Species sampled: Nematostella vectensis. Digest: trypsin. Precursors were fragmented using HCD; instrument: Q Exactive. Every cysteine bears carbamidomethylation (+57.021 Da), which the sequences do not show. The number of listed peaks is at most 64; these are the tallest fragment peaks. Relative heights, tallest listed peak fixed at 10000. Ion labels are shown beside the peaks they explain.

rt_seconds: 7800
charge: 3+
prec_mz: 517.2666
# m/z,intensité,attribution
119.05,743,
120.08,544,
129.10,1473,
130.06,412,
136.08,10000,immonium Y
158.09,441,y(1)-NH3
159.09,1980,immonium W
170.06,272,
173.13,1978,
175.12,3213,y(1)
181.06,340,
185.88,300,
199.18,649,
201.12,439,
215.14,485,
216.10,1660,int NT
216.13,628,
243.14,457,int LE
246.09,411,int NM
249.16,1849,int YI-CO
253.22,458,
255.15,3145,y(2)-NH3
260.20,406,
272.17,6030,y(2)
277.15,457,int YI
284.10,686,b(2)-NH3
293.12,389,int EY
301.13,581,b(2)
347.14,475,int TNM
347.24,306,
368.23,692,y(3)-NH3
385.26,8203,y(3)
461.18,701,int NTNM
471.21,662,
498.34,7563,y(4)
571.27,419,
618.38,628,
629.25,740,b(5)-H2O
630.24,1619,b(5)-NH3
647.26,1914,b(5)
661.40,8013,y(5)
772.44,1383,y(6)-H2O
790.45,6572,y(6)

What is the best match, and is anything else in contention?
WNTNMLEYILPR, high, 99%

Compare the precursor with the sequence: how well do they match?
Calculation gives m/z 517.2659, hence an error of +1.3 ppm.

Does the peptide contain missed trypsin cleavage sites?
No missed sites.

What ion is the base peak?
The peak at m/z 136.08 belongs to immonium Y, i.e. the immonium ion of tyrosine.

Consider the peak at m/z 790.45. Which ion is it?
m/z 790.45 is due to y(6), that is, the last 6 residues (EYILPR), charge 1+.